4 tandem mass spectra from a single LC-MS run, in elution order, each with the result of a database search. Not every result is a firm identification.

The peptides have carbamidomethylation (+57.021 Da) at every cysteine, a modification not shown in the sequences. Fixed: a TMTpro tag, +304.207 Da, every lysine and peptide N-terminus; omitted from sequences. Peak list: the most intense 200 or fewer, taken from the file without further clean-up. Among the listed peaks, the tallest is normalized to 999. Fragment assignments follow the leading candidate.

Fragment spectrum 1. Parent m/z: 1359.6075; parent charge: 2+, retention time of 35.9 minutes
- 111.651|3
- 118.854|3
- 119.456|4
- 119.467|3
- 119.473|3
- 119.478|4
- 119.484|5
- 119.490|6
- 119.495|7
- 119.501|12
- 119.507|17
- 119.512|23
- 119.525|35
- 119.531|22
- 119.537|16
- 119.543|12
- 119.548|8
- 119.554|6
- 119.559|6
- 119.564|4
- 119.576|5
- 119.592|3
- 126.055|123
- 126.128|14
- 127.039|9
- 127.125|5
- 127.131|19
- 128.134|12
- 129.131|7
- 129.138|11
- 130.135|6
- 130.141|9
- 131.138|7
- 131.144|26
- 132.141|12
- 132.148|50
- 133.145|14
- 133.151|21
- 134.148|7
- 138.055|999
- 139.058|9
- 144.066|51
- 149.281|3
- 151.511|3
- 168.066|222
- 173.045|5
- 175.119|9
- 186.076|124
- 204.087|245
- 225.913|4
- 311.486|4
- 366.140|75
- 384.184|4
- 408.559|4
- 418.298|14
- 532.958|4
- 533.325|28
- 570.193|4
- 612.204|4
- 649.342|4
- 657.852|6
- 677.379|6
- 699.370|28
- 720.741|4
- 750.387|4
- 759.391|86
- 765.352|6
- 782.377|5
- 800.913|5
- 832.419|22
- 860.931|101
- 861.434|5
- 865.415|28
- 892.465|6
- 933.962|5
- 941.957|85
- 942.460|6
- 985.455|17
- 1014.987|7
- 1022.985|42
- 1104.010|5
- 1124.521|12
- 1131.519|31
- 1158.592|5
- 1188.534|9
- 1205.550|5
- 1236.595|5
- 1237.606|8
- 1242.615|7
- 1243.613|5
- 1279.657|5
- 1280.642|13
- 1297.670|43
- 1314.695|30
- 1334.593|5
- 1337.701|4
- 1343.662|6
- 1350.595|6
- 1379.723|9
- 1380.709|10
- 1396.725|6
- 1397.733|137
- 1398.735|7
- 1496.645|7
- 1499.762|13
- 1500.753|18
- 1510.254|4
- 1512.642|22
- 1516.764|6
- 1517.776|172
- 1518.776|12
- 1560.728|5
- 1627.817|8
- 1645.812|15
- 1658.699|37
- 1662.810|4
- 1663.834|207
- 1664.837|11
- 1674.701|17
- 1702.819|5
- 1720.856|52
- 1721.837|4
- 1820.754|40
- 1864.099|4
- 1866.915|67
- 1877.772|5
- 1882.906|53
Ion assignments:
418.298 b(1)
533.325 b(2)
138.055 HexNAc fragment oxonium
144.066 HexNAc fragment oxonium
168.066 HexNAc-2H2O oxonium
186.076 HexNAc-H2O oxonium
204.087 HexNAc oxonium
366.140 HexHexNAc oxonium
759.391 Y1²⁺
832.419 Y1+Fuc²⁺
860.931 Y2²⁺
941.957 Y3²⁺
1022.985 Y4²⁺
1314.695 Y0
1517.776 Y1
1663.834 Y1+Fuc
1720.856 Y2
1866.915 Y2+Fuc
1882.906 Y3
126.128 tag reporter
127.125 tag reporter
127.131 tag reporter
128.134 tag reporter
129.131 tag reporter
129.138 tag reporter
130.135 tag reporter
130.141 tag reporter
131.138 tag reporter
131.144 tag reporter
132.141 tag reporter
132.148 tag reporter
133.145 tag reporter
133.151 tag reporter
134.148 tag reporter
139.058 HexNAc fragment oxonium isotope
861.434 Y2²⁺ isotope
942.460 Y3²⁺ isotope
1518.776 Y1 isotope
1664.837 Y1+Fuc isotope
Peptide: LDGSTN[Glycan:HexNAc3Hex4Fuc1]FTR
Confidence: 90%
Mods: an N-glycan of composition HexNAc3Hex4Fuc1 on N6; Intensity explained: 73%; Order taken from the database: G3-R9

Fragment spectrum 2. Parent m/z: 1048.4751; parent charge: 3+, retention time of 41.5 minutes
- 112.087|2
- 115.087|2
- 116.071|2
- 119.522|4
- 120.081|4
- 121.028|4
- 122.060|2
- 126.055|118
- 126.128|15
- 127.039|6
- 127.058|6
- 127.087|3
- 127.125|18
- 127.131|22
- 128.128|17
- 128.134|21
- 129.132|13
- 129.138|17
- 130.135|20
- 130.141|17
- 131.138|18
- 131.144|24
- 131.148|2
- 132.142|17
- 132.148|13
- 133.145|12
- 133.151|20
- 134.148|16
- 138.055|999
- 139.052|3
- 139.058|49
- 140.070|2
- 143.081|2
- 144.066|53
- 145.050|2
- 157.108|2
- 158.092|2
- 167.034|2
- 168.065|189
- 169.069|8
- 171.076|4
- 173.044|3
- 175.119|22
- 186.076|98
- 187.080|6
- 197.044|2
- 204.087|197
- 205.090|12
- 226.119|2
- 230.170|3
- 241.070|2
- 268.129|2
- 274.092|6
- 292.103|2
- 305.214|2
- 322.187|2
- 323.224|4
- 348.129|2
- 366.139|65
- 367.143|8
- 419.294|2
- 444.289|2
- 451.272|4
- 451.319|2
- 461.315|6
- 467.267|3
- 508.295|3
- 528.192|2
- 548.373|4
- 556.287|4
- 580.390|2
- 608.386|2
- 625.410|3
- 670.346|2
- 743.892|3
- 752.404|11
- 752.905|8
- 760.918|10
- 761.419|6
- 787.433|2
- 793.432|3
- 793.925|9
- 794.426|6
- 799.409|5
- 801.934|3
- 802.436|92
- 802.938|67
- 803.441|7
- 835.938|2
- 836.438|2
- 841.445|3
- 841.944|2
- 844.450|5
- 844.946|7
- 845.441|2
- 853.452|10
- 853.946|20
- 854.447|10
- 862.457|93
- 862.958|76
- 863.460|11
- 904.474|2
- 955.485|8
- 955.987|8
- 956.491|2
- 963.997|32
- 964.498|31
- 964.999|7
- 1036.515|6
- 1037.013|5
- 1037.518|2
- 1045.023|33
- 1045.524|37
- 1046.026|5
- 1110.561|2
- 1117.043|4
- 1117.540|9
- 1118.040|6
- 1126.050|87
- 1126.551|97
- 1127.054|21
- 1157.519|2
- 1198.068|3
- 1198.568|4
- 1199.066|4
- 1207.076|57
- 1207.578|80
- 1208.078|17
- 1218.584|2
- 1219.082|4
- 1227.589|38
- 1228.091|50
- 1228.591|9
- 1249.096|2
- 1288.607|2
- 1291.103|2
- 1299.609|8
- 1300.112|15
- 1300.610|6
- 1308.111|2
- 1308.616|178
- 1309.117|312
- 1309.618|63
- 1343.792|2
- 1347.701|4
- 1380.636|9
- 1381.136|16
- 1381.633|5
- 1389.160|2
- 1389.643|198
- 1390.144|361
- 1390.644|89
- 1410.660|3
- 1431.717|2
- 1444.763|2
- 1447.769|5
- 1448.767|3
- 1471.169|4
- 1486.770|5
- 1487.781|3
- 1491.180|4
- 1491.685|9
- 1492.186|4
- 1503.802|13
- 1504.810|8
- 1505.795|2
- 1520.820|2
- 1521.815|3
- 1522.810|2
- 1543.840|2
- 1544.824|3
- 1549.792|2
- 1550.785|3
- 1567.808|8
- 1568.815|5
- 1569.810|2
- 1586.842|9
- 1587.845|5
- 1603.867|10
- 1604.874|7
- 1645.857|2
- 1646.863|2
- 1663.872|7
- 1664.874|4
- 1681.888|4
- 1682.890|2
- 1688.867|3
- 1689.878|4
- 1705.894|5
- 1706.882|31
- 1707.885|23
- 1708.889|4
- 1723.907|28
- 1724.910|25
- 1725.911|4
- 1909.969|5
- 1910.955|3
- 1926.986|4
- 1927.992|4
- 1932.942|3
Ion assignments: no ion series assigned
Peptide: none found

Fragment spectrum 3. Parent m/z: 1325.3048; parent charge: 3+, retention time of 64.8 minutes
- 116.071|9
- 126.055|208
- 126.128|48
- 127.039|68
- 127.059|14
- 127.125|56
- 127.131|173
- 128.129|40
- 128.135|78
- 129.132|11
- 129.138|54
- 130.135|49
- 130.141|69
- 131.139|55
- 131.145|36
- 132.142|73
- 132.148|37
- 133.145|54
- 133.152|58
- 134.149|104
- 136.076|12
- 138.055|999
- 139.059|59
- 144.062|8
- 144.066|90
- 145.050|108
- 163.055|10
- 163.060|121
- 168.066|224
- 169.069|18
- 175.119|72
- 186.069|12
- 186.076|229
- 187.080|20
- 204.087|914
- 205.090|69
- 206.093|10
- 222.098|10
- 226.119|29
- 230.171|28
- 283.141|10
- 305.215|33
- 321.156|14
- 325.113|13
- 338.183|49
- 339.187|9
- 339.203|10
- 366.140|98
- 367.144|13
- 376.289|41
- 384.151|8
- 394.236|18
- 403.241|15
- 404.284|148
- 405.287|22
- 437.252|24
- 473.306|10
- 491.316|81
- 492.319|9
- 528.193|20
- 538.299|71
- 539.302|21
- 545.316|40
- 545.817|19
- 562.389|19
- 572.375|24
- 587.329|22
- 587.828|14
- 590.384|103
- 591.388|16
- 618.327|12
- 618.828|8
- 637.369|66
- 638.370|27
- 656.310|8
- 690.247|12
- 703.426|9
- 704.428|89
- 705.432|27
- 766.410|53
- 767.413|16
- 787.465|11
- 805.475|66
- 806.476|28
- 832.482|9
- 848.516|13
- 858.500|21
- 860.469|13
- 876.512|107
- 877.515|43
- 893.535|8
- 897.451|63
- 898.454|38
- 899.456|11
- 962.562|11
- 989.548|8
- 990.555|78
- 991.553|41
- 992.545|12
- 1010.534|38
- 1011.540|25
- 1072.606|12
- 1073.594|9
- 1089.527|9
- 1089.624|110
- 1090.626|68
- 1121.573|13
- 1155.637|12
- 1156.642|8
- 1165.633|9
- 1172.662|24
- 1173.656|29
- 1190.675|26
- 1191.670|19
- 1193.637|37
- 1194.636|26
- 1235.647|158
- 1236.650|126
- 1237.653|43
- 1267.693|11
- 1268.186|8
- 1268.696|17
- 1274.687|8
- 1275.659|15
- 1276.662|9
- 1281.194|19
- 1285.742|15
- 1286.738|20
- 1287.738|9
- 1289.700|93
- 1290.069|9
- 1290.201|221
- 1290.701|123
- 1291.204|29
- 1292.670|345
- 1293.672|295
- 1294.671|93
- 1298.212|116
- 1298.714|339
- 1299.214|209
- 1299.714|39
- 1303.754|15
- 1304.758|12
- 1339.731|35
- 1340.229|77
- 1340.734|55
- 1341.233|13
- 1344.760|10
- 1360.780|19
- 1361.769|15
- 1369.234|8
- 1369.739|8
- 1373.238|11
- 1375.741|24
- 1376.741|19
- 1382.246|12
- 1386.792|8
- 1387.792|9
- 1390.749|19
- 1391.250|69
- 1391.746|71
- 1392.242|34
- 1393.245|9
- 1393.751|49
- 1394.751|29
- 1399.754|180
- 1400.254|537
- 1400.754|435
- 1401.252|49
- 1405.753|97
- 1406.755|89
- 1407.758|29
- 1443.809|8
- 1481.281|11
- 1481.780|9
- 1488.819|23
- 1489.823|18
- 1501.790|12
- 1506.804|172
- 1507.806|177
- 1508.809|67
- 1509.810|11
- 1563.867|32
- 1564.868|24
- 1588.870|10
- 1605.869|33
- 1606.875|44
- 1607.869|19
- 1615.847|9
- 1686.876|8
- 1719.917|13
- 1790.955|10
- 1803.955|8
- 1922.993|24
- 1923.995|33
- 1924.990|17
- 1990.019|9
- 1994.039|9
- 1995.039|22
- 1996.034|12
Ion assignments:
175.119 y(1)
338.183 y(2)
437.252 y(3)
538.299 y(4)
637.369 y(5)
766.410 y(6)
897.451 y(7)
1010.534 y(8)
1235.647 y(10)
618.327 y(10)²⁺
1292.670 y(11)
1405.753 y(12)
1506.804 y(13)
1605.869 y(14)
1719.917 y(15)
404.284 b(1)
491.316 b(2)
590.384 b(3)
704.428 b(4)
805.475 b(5)
876.512 b(6)
990.555 b(7)
1089.624 b(8)
1190.675 b(9)
1303.754 b(10)
1360.780 b(11)
321.156 y(2)-NH3
1121.573 y(9)-NH3
473.306 b(2)-H2O
572.375 b(3)-H2O
787.465 b(5)-H2O
858.500 b(6)-H2O
1072.606 b(8)-NH3
1172.662 b(9)-H2O
1173.656 b(9)-NH3
1285.742 b(10)-H2O
1286.738 b(10)-NH3
376.289 a(1)
562.389 a(3)
848.516 a(6)
962.562 a(7)
138.055 HexNAc fragment oxonium
144.066 HexNAc fragment oxonium
168.066 HexNAc-2H2O oxonium
186.076 HexNAc-H2O oxonium
204.087 HexNAc oxonium
366.140 HexHexNAc oxonium
528.193 Hex2HexNAc oxonium
1298.212 Y0²⁺
1399.754 Y1²⁺
226.119 internal PQ
283.141 internal GPQ
339.203 internal PQL
136.076 Y immonium
305.215 tag ion
126.128 tag reporter
127.125 tag reporter
127.131 tag reporter
128.129 tag reporter
128.135 tag reporter
129.132 tag reporter
129.138 tag reporter
130.135 tag reporter
130.141 tag reporter
131.139 tag reporter
131.145 tag reporter
132.142 tag reporter
132.148 tag reporter
133.145 tag reporter
133.152 tag reporter
134.149 tag reporter
139.059 HexNAc fragment oxonium isotope
169.069 HexNAc-2H2O oxonium isotope
187.080 HexNAc-H2O oxonium isotope
205.090 HexNAc oxonium isotope
206.093 HexNAc oxonium 2nd isotope
339.187 y(2) isotope
367.144 HexHexNAc oxonium isotope
405.287 b(1) isotope
492.319 b(2) isotope
539.302 y(4) isotope
591.388 b(3) isotope
618.828 y(10)²⁺ isotope
638.370 y(5) isotope
705.432 b(4) isotope
767.413 y(6) isotope
806.476 b(5) isotope
877.515 b(6) isotope
898.454 y(7) isotope
899.456 y(7) 2nd isotope
991.553 b(7) isotope
1011.540 y(8) isotope
1090.626 b(8) isotope
1191.670 b(9) isotope
1236.650 y(10) isotope
1237.653 y(10) 2nd isotope
1287.738 b(10)-NH3 isotope
1293.672 y(11) isotope
1294.671 y(11) 2nd isotope
1298.714 Y0²⁺ isotope
1299.214 Y0²⁺ 2nd isotope
1299.714 Y0²⁺ 3rd isotope
1304.758 b(10) isotope
1400.254 Y1²⁺ isotope
1400.754 Y1²⁺ 2nd isotope
1401.252 Y1²⁺ 3rd isotope
1406.755 y(12) isotope
1407.758 y(12) 2nd isotope
1507.806 y(13) isotope
1508.809 y(13) 2nd isotope
1509.810 y(13) 3rd isotope
1606.875 y(14) isotope
1607.869 y(14) 2nd isotope
Peptide: VSVNTAN[Glycan:HexNAc2Hex6]VTLGPQLMEVTVYR
Confidence: 90%
Mods: an N-glycan of composition HexNAc2Hex6 on N7; Intensity explained: 80%; Order taken from the database: P12-Q13

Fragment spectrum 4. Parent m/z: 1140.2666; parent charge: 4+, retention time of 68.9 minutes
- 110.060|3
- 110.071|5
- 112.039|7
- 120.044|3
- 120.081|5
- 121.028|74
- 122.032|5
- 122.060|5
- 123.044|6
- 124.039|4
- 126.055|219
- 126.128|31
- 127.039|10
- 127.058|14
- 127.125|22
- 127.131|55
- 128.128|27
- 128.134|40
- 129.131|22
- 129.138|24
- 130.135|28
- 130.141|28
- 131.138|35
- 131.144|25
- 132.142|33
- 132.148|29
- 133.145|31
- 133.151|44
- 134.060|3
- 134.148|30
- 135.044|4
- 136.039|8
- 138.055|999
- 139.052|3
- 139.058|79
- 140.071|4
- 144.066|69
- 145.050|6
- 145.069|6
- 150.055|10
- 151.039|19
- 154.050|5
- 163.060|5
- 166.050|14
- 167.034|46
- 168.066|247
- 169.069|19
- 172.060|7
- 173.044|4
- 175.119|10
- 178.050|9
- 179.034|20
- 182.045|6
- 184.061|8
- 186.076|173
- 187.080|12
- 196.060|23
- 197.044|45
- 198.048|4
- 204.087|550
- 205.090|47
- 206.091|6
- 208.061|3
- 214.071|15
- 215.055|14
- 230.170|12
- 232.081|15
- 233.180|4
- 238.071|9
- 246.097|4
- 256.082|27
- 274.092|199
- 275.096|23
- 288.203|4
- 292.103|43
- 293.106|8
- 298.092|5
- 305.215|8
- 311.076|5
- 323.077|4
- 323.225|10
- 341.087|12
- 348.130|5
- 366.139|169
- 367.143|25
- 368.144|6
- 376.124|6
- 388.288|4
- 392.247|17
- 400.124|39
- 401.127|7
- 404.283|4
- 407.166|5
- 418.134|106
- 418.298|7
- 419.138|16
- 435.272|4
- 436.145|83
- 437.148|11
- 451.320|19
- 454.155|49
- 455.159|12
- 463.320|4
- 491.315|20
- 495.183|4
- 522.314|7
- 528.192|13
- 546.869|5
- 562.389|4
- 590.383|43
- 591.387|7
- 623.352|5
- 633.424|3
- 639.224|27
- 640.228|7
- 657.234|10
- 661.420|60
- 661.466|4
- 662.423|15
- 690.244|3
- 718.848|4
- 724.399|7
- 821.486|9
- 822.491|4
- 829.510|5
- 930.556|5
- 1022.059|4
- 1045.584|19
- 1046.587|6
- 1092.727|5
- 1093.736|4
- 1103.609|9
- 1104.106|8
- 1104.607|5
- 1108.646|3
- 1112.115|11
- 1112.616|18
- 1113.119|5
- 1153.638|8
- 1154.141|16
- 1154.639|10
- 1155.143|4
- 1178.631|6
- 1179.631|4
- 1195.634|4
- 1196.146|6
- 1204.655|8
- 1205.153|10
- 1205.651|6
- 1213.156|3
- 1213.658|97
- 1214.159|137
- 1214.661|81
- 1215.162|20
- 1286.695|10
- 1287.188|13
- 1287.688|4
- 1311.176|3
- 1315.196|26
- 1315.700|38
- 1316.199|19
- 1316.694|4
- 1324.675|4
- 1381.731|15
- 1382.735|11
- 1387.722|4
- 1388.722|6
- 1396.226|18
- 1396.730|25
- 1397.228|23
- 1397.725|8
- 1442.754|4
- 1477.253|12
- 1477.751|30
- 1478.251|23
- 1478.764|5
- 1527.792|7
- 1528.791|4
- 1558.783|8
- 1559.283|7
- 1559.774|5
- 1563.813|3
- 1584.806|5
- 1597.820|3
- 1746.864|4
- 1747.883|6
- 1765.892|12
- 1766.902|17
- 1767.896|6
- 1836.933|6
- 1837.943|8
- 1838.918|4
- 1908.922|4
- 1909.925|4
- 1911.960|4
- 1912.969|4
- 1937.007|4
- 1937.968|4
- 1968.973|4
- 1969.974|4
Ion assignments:
175.119 y(1)
392.247 b(1)
491.315 b(2)
590.383 b(3)
661.420 b(4)
1045.584 b(8)
633.424 a(4)
138.055 HexNAc fragment oxonium
144.066 HexNAc fragment oxonium
168.066 HexNAc-2H2O oxonium
186.076 HexNAc-H2O oxonium
204.087 HexNAc oxonium
366.139 HexHexNAc oxonium
528.192 Hex2HexNAc oxonium
1112.115 Y0²⁺
1213.658 Y1²⁺
1286.695 Y1+Fuc²⁺
1315.196 Y2²⁺
1396.226 Y3²⁺
1477.253 Y4²⁺
305.215 tag ion
126.128 tag reporter
127.125 tag reporter
127.131 tag reporter
128.128 tag reporter
128.134 tag reporter
129.131 tag reporter
129.138 tag reporter
130.135 tag reporter
130.141 tag reporter
131.138 tag reporter
131.144 tag reporter
132.142 tag reporter
132.148 tag reporter
133.145 tag reporter
133.151 tag reporter
134.148 tag reporter
139.058 HexNAc fragment oxonium isotope
145.069 HexNAc fragment oxonium isotope
169.069 HexNAc-2H2O oxonium isotope
187.080 HexNAc-H2O oxonium isotope
205.090 HexNAc oxonium isotope
206.091 HexNAc oxonium 2nd isotope
367.143 HexHexNAc oxonium isotope
368.144 HexHexNAc oxonium 2nd isotope
591.387 b(3) isotope
662.423 b(4) isotope
1046.587 b(8) isotope
1112.616 Y0²⁺ isotope
1113.119 Y0²⁺ 2nd isotope
1214.159 Y1²⁺ isotope
1214.661 Y1²⁺ 2nd isotope
1215.162 Y1²⁺ 3rd isotope
1287.188 Y1+Fuc²⁺ isotope
1287.688 Y1+Fuc²⁺ 2nd isotope
1315.700 Y2²⁺ isotope
1316.199 Y2²⁺ 2nd isotope
1316.694 Y2²⁺ 3rd isotope
1396.730 Y3²⁺ isotope
1397.228 Y3²⁺ 2nd isotope
1397.725 Y3²⁺ 3rd isotope
1477.751 Y4²⁺ isotope
1478.251 Y4²⁺ 2nd isotope
1478.764 Y4²⁺ 3rd isotope
Peptide: SVVAPATDGGLNLTSTFLR, glycosylated (about 2335 Da of glycan, composition uncertain)
Confidence: 90%

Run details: The sample under study is from Homo sapiens. Glycoproteomic profiling of human aortic valve leaflets to study extracellular matrix and proteoglycan (hyalectan) remodeling in calcific aortic valve disease. Control valves from transplant donors were compared with noncalcified and calcified regions of diseased valves, multiplexed by TMTpro labelling with a pooled reference channel. Guanidine HCl extracts of valve leaflets; reduction, alkylation, trypsin/LysC digestion, C18 cleanup, TMTpro 16plex labelling, HILIC-Z glycopeptide enrichment into 16 fractions; nanoLC C18 on Orbitrap Ascend with HCD-alt-EThcD. Sample conditions: material: aortic valve leaflet; extract: guanidine HCl extract, glycopeptide enriched (HILIC-Z); multiplexed groups: control valve, noncalcified and calcified regions of diseased valve, pooled reference. Protease: trypsin. Fragmentation was carried out by HCD, with Orbitrap Ascend as the instrument.